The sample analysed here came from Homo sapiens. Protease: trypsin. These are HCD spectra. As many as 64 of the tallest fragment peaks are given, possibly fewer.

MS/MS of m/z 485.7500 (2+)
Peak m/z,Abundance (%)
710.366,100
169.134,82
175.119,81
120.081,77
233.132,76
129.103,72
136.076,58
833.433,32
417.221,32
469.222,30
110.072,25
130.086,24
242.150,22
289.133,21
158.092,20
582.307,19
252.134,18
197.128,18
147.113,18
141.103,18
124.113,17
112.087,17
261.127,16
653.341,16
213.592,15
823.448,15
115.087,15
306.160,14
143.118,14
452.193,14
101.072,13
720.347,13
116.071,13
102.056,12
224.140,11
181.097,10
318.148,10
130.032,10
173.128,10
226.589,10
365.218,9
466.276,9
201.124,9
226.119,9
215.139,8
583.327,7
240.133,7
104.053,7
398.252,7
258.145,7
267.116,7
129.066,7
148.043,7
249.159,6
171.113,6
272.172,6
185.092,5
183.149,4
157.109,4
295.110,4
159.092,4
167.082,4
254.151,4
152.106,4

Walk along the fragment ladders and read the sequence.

Precursor: m/z 485.7500; charge: 2+; neutral mass: 969.485 Da.

For the y series, read from the C-terminus and start from water plus a proton (19.018):
y1 175.119: +156.101 = R
y2 306.160: +131.041 = M
y3 469.222: +163.062 = Y
y4 582.307: +113.085 = L/I
y5 653.341: +71.034 = A
y6 710.366: +57.025 = G
y7 823.448: +113.082 = L/I
Final y -> MH+: 147.04 = M(+15.99)

b series | from N-terminus | start H+ (1.007):
b2 261.127: +260.120 = a gap, perhaps L/I + M(+15.99), or P + Y
b3 318.148: +57.021 = G

For the matched peptide, M(+15.99)LGALYMR, the calculated mass is 969.478 Da. The ladders do not distinguish L from I.

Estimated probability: 0.90
Ions assigned: 104.053: immonium M, 112.087: immonium R-NH3, 136.076: immonium Y, 157.109: y1-H2O, 158.092: y1-NH3, 175.119: y1, 197.128: b2-CH4SO, 233.132: a2, 242.150: internal LGA, 254.151: b3-CH4SO, 261.127: b2, 289.133: y2-NH3, 306.160: y2, 318.148: b3, 452.193: y3-NH3, 469.222: y3, 582.307: y4, 653.341: y5, 710.366: y6, 823.448: y7